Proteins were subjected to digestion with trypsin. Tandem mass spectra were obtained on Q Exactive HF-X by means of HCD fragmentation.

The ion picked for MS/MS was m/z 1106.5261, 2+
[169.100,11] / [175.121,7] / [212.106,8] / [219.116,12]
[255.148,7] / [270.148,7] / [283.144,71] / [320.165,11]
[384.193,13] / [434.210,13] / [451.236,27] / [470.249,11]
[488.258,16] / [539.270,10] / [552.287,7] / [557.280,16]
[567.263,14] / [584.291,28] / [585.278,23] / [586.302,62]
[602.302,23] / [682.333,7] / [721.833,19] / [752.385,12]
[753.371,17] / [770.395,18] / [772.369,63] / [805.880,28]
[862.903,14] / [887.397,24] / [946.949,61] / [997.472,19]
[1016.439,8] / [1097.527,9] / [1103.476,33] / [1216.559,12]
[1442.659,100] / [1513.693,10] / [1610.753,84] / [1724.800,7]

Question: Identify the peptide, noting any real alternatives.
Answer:
1. FATPANPAPEISEN[Deamidated]GEPGQER 0.99

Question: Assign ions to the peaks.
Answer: 169.100 PA internal, 175.121 y1, 212.106 NP internal, 219.116 b2, 270.148 ATP internal, 283.144 PAN internal, 320.165 b3, 384.193 TPAN internal, 451.236 PANPA internal, 470.249 b5-18, 488.258 b5, 584.291 b6-18, 585.278 b6-17, 586.302 y5, 602.302 b6, 682.333 b7-17, 721.833 y13(2+), 752.385 b8-18, 753.371 b8-17, 770.395 b8, 772.369 y7, 805.880 y15(2+), 862.903 y16(2+), 887.397 y8, 946.949 y18(2+), 997.472 y19(2+), 1016.439 y9, 1097.527 precursor-18(2+), 1103.476 y10, 1216.559 y11, 1442.659 y13, 1513.693 y14, 1610.753 y15, 1724.800 y16

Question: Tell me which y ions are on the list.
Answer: y1, y5, y7, y8, y9, y10, y11, y13, y14, y15, y16, y18 and y19.

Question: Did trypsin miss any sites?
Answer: Count: 0.